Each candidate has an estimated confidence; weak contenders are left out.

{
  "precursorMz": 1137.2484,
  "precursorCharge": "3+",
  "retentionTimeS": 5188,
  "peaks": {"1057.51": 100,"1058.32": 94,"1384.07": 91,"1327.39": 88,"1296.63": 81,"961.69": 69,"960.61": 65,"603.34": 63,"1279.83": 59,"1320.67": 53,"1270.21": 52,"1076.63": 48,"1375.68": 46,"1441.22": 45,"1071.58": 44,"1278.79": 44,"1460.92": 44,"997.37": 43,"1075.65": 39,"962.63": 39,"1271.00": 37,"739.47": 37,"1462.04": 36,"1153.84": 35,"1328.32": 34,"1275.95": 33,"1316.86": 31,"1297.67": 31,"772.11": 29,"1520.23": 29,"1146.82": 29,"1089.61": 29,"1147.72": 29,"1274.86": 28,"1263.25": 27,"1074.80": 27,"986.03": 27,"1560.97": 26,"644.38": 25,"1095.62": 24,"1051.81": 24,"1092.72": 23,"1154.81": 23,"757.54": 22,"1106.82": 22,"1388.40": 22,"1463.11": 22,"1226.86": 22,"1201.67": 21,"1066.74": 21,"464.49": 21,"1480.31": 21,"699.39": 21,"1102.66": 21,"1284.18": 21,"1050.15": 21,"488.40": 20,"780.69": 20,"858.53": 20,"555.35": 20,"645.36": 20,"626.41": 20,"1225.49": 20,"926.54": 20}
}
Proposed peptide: ATVVC(cam)LINDFYPGSVN(deam)VVWKADGSTINQNVK
Estimated confidence: 30%
Other possibilities: ATVVC(cam)LINDFYPGSVNVVWKADGSTIN(deam)QNVK (25%); ATVVC(cam)LINDFYPGSVNVVWKADGSTINQN(deam)VK (20%); other (25%)
Explained peaks (best match): {"y4+": 488.40, "b6-H2O+": 626.41, "b6+": 644.38, "b7-H2O+": 739.47, "b7+": 757.54, "y14++": 780.69, "y9+": 960.61, "y20++": 1057.51, "y10+": 1075.65, "y11+": 1146.82, "y23++": 1270.21, "y12+": 1274.86, "b11+": 1296.63, "y24++": 1327.39, "y25++": 1384.07, "y13+": 1460.92, "y27++": 1520.23, "y28-H2O++": 1560.97}

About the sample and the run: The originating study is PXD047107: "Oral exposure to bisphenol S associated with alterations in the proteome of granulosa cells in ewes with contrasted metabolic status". Material from Ovis aries was analysed. Sample conditions: strain: Ile-de-France; material: granulosa cells from preovulatory follicles; fraction: gel band 3. Enzyme: trypsin. Acquisition instrument: LTQ Orbitrap Velos. Fragment m/z values are accurate only to about 0.5.